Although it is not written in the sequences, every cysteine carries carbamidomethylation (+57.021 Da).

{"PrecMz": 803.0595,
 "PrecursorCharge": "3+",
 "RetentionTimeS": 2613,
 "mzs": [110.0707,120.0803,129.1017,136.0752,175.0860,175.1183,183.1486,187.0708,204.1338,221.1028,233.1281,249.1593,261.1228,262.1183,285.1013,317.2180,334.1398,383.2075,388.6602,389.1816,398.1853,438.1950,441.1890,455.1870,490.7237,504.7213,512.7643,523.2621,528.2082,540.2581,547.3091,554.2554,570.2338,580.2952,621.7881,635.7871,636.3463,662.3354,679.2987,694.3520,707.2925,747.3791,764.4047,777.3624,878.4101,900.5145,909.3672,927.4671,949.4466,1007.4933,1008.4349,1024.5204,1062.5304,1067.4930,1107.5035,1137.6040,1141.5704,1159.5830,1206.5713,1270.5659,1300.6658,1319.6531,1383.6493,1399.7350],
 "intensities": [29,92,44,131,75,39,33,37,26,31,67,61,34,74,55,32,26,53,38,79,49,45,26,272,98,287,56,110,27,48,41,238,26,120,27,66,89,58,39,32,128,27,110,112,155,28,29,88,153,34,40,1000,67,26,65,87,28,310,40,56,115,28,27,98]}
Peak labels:
175.1183,y1+
523.2621,y5+
636.3463,y6+
764.4047,y7+
927.4671,y8+
1024.5204,y9+
512.7643,y9++
1137.6040,y10+
1300.6658,y11+
1399.7350,y12+
285.1013,b2+
398.1853,b3+
570.2338,b5+
707.2925,b6+
909.3672,b7+
455.1870,b7++
1008.4349,b8+
504.7213,b8++
1107.5035,b9+
554.2554,b9++
1270.5659,b10+
635.7871,b10++
1383.6493,b11+
747.3791,y7-NH3+
1007.4933,y9-NH3+
221.1028,b2-CH4SO+
1206.5713,b10-CH4SO+
1319.6531,b11-CH4SO+
679.2987,a6+
233.1281,internal PY-CO
261.1228,internal PY
389.1816,internal PYQ
110.0707,imm. H
136.0752,imm. Y
ID: M[Oxidation]HIGDHW[Oxidation]VVYIPYQLGYGAR
Match probability: 0.80
Alternative assignments: MH[Oxidation]IGDHW[Oxidation]VVYIPYQLGYGAR - 0.05
Observed mass: 2406.157 Da

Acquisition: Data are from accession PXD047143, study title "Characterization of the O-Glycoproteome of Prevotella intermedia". Organism: Prevotella intermedia ATCC 25611 = DSM 20706. Prevotella intermedia was fractionated into membrane, soluble, detergent-extracted inner membrane and outer membrane vesicle samples to characterise its O-glycoproteome. Some membrane and vesicle samples were partially deglycosylated with trifluoromethanesulfonic acid. Proteins were separated by SDS-PAGE into 12 gel segments, digested and analysed by LC-MS/MS. Peptides were generated by digestion with trypsin. Spectra from Orbitrap Fusion Lumos.